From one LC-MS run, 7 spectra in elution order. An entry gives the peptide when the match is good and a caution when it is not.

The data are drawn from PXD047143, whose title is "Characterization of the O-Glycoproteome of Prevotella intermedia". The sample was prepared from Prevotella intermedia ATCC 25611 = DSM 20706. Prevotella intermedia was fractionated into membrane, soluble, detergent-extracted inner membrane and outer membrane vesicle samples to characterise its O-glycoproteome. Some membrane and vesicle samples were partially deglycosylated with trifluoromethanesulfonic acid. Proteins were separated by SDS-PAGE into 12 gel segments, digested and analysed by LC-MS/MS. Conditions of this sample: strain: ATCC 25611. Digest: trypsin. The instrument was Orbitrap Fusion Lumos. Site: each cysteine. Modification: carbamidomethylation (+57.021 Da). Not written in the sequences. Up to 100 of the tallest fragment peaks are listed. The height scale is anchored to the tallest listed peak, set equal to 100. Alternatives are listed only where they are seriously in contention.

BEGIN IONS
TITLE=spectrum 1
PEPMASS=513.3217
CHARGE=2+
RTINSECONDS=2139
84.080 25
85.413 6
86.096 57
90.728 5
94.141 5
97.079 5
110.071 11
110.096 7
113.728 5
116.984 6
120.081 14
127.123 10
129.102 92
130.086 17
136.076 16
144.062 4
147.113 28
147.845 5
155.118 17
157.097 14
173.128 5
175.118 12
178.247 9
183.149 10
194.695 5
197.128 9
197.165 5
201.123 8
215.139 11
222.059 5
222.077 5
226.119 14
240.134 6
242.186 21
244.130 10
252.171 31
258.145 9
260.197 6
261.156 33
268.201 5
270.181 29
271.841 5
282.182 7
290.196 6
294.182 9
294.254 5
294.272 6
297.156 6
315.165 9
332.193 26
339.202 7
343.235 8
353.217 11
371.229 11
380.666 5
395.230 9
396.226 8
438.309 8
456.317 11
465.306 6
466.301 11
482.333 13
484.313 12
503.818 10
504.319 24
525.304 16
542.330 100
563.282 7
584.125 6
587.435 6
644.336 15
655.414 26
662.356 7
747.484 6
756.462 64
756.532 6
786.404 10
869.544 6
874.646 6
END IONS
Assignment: (fo)-KITLPIANK
Confidence in the match: likely
Alternative assignments: K(fo)ITLPIANK, unlikely
Fragment ions (top candidate):
immonium K-NH3: 84.08
immonium L/I: 86.10
a1: 129.10
y1-NH3: 130.09
y1: 147.11
b1: 157.10
int. IT-H2O: 197.13
int. IT: 215.14
a2: 242.19
y2-NH3: 244.13
b2-H2O: 252.17
y2: 261.16
b2: 270.18
b5-H2O^2+: 282.18
y3-NH3: 315.17
y3: 332.19
a3: 343.24
b3-H2O: 353.22
b3: 371.23
int. PIAN: 396.23
a4: 456.32
b4-H2O: 466.30
b4: 484.31
parent-H2O^2+: 504.32
y5-NH3: 525.30
y5: 542.33
y6: 655.41
b7-H2O: 747.48
y7: 756.46
y8: 869.54

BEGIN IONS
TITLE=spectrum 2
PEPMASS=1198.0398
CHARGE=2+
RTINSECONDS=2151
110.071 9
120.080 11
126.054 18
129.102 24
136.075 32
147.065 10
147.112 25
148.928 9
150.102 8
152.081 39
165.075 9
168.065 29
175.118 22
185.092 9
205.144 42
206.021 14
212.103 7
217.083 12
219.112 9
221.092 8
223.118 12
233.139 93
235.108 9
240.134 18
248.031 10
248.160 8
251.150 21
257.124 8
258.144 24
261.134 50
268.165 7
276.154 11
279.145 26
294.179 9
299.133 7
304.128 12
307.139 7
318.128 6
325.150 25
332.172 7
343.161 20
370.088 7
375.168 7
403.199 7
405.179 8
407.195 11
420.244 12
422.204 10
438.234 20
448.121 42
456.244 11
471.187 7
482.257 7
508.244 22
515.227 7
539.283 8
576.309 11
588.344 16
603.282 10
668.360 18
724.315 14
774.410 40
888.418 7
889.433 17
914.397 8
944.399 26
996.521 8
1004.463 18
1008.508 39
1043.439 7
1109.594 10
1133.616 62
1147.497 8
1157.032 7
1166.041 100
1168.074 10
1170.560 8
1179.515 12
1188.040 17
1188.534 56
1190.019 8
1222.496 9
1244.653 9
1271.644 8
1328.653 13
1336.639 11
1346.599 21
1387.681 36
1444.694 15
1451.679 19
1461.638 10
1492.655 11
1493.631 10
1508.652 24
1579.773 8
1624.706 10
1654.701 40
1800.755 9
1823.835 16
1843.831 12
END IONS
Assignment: M(ox)RPGLTSEATLYN(deam)GYTDTMEK
Confidence in the match: probable
Alternative assignments: -
Fragment ions:
y1-H2O: 129.10
immonium Y: 136.08
y1: 147.11
y2-H2O: 258.14
y2: 276.15
y3: 407.20
y4: 508.24
y6: 724.32
b8: 888.42
y8: 944.40
b11-CH4SO: 1109.59
parent-CH4SO^2+: 1166.04
y10: 1222.50
b12: 1336.64
b13-CH4SO: 1387.68
b14-CH4SO: 1444.69
b13: 1451.68
b17-CH4SO: 1823.84

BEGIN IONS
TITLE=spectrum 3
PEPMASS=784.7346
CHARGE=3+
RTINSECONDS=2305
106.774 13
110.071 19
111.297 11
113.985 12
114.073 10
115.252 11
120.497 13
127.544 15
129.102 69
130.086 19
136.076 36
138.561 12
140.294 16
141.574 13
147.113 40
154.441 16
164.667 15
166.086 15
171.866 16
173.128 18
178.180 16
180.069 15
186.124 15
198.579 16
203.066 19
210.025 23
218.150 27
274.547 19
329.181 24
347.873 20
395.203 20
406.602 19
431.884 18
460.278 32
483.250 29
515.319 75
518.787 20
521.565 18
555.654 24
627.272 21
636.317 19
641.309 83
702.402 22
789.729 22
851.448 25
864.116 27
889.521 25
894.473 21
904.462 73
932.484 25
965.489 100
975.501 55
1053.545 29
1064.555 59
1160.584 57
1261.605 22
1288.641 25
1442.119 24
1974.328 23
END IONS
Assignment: VM(ox)IH(ox)QPLGGVQGQASDIEIEAK
Confidence in the match: likely
Alternative assignments: -
Fragment ions:
immonium H: 110.07
y1-H2O: 129.10
y1-NH3: 130.09
y1: 147.11
int. SD: 203.07
y2: 218.15
y3-H2O: 329.18
int. IH(ox)Q: 395.20
y4: 460.28
b9^2+: 483.25
y12-NH3^2+: 636.32
b5: 641.31
y6: 702.40
b7: 851.45
y8: 904.46
b9: 965.49
y9: 975.50
y20^2+: 1053.55
b10: 1064.56
y11: 1160.58
y12: 1288.64

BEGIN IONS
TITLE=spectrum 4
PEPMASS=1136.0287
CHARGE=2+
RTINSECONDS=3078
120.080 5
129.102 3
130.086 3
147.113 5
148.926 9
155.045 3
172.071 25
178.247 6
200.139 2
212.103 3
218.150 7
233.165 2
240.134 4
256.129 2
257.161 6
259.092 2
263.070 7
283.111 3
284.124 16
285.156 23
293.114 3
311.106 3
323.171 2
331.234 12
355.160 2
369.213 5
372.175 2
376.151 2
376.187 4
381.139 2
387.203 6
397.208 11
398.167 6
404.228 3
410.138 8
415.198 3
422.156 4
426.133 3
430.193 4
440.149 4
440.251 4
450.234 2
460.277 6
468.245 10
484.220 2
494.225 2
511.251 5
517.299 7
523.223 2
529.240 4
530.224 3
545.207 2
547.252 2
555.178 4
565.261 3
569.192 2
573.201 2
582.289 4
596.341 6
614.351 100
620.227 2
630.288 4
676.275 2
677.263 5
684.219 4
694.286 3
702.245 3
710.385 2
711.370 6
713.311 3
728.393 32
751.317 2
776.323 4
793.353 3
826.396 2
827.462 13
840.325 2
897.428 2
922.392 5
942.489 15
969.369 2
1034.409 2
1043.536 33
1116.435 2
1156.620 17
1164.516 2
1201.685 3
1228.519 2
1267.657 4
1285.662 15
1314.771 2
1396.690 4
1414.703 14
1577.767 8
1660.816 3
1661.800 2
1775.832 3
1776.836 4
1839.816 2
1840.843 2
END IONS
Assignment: GNLFDM(ox)YEEITDVNPGELAK
Confidence in the match: confident
Alternative assignments: -
Fragment ions:
immonium F: 120.08
y1-H2O: 129.10
y1-NH3: 130.09
y1: 147.11
b2-NH3: 155.05
b2: 172.07
y2-H2O: 200.14
int. NP: 212.10
y2: 218.15
a3: 257.16
int. EE: 259.09
int. DM(ox): 263.07
int. M(ox)Y-CO: 283.11
int. PGE: 284.12
b3: 285.16
int. YE: 293.11
int. M(ox)Y: 311.11
y3: 331.23
int. EEI: 372.18
int. LFD: 376.19
int. PGEL: 397.21
int. NPGE: 398.17
int. FDM(ox): 410.14
b4-NH3: 415.20
int. YEE: 422.16
int. DM(ox)Y: 426.13
int. TDVN: 430.19
int. M(ox)YE: 440.15
y4: 460.28
int. PGELA: 468.25
y5: 517.30
int. LFDM(ox): 523.22
b5-H2O: 529.24
b5-NH3: 530.22
b5: 547.25
int. DM(ox)YE: 555.18
int. M(ox)YEE: 569.19
int. FDM(ox)Y: 573.20
y6-H2O: 596.34
y6: 614.35
b6-CH4SO: 630.29
b6-H2O: 676.28
b6-NH3: 677.26
b6: 694.29
y7-H2O: 710.39
y7-NH3: 711.37
y7: 728.39
b7-CH4SO: 793.35
y8: 827.46
b7-NH3: 840.33
b8-CH4SO: 922.39
y9: 942.49
b8-NH3: 969.37
y10: 1043.54
y11: 1156.62
b10-CH4SO: 1164.52
b10: 1228.52
y12-H2O: 1267.66
y12: 1285.66
y13-H2O: 1396.69
y13: 1414.70
y14: 1577.77
y15-CH4SO: 1660.82
y16-CH4SO: 1775.83
y16-CH4SO isotope: 1776.84
y16: 1839.82

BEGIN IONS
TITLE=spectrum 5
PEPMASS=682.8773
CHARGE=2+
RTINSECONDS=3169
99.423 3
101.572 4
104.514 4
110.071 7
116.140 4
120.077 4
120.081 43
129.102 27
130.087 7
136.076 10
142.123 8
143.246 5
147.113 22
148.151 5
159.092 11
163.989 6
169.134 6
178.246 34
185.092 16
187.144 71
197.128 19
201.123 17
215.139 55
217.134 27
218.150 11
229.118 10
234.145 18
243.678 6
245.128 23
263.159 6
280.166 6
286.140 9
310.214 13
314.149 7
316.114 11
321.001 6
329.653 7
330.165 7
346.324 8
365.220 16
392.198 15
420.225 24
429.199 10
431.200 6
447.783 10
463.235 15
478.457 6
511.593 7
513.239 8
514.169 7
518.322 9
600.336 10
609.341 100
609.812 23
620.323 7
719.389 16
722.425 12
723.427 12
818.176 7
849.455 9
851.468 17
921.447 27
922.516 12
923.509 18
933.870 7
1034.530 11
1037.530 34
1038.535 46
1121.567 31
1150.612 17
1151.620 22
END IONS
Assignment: none found

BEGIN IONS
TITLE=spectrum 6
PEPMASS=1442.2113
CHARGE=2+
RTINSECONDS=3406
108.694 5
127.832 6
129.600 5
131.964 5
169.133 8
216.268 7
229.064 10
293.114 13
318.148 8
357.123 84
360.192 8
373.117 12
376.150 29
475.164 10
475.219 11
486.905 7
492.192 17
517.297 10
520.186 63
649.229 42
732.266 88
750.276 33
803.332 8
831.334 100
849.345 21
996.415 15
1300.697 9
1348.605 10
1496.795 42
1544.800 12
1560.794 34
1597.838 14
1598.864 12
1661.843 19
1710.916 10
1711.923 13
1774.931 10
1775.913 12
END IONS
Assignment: MN(-nh3)QYETVFILTPVLSDEQM(ox)KEAVAK
Confidence in the match: unlikely
Alternative assignments: -
Fragment ions:
b2: 229.06
int. YE: 293.11
b3: 357.12
a4: 492.19
y5: 517.30
b4: 520.19
b5: 649.23
b6-H2O: 732.27
b6: 750.28
b7-H2O: 831.33
b7: 849.35
b8: 996.42
y14-CH4SO: 1496.80
y14: 1560.79
y15-CH4SO: 1597.84
y15: 1661.84
y16: 1774.93

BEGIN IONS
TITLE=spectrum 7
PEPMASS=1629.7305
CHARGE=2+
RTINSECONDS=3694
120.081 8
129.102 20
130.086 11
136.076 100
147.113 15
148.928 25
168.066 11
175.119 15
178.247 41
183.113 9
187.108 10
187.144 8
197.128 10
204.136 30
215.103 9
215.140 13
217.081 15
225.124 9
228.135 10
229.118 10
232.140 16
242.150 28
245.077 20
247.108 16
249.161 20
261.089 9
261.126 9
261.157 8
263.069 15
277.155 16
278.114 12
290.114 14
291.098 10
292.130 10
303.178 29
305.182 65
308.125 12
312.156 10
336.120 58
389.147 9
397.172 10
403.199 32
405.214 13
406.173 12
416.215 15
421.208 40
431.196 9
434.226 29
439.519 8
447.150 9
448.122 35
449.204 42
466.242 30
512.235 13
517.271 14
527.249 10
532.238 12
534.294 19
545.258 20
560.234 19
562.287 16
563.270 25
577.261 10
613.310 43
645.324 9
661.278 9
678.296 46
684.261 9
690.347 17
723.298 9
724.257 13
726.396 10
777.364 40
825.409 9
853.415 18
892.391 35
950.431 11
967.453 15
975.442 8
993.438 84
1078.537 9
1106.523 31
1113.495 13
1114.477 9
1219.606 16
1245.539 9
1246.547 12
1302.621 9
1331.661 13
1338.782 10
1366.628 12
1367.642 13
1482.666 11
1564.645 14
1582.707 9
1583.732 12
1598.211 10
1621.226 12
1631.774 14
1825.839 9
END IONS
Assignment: LN(deam)GYIQYNYDGMELTDM(ox)LITDVDEETGK with an M+1 precursor
Confidence in the match: probable
Alternative assignments: -
Fragment ions:
y1-H2O: 129.10
y1-NH3: 130.09
immonium Y: 136.08
y1: 147.11
y2-NH3: 187.11
int. LT-CO: 187.14
int. LT-H2O: 197.13
y2: 204.14
int. DV: 215.10
int. LT: 215.14
int. TD: 217.08
b2: 229.12
int. IQ: 242.15
int. DE: 245.08
int. YI-CO: 249.16
int. ME: 261.09
int. M(ox)L: 261.13
int. DM(ox): 263.07
int. YI: 277.16
int. YN: 278.11
int. QY: 292.13
y3: 305.18
int. N(deam)GY: 336.12
int. YIQ: 405.21
int. QYN: 406.17
y4-H2O: 416.22
a4: 421.21
b4-H2O: 431.20
y4: 434.23
b4: 449.20
a5: 534.29
b5-NH3: 545.26
b5: 562.29
y5: 563.27
y6: 678.30
b6: 690.35
y7: 777.36
b7: 853.42
y8: 892.39
b8-NH3: 950.43
b8: 967.45
y9: 993.44
y10: 1106.52
b9-NH3: 1113.50
y11: 1219.61
b10: 1245.54
b10 isotope: 1246.55
y14: 1582.71